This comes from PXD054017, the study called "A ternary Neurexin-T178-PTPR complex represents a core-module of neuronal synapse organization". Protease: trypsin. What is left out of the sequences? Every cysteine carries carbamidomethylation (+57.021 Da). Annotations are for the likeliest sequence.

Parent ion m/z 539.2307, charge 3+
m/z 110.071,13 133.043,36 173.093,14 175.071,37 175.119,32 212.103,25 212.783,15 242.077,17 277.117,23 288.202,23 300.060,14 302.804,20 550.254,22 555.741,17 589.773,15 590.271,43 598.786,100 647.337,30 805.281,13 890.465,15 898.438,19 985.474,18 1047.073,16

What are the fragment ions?
immonium H 110.071
immonium C(cam) 133.043
a2 175.071
y1 175.119
int(PN) 212.103
b3-H2O 242.077
y2 288.202
y9²⁺ 550.254
y10-NH3²⁺ 590.271
y10²⁺ 598.786
y5 647.337
y7 898.438
y8 985.474

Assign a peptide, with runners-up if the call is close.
{"DSGCPNSNHTEELR": "confident"}